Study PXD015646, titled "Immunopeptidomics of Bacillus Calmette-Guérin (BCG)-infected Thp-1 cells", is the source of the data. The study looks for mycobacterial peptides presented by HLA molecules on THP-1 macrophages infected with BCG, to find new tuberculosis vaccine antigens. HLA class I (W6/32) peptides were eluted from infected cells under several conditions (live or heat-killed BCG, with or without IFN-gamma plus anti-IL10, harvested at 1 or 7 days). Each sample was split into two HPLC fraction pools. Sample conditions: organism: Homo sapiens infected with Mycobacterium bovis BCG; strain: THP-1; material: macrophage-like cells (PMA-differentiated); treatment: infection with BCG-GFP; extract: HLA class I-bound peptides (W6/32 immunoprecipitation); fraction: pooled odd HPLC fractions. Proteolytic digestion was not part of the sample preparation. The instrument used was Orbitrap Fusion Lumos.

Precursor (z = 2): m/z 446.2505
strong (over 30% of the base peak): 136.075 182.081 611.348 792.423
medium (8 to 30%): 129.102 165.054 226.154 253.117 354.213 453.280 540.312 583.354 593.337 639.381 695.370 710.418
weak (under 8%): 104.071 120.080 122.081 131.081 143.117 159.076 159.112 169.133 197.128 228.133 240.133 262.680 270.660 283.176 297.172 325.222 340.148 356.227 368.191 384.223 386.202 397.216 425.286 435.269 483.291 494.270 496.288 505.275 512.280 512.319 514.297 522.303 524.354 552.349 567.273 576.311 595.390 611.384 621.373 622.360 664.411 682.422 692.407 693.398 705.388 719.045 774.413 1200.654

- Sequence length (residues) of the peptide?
  Residue count: 8.

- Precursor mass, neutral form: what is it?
  890.486 Da, found by subtracting 1.00728 from the m/z and multiplying the difference by 2.

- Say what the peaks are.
  131.08: int. SA-28, 136.08: immonium Y, 159.08: int. SA, 169.13: a2, 182.08: y1, 197.13: b2, 226.15: int. PK, 228.13: int. QV, 253.12: y2, 325.22: b3, 340.15: y3, 354.21: int. PKQ, 356.23: int. KQV, 386.20: int. QVSA, 425.29: a4, 435.27: b4-18, 453.28: b4, 524.35: a5, 540.31: int. PKQVS, 552.35: b5, 567.27: y5, 611.35: int. PKQVSA, 611.38: a6, 621.37: b6-18, 622.36: b6-17, 639.38: b6, 682.42: a7, 692.41: b7-18, 693.40: b7-17, 695.37: y6, 710.42: b7, 774.41: y7-18, 792.42: y7

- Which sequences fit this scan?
  VPKQVSAY, confident

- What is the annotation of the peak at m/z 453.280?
  The signal at m/z 453.280 is annotated b4: the first 4 residues (VPKQ), charge 1+.

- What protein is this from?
  Plexin-A3 (PLXNA3, P51805, Homo sapiens), residues 1576 to 1583.

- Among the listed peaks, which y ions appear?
  y1, y2, y3, y5, y6 and y7.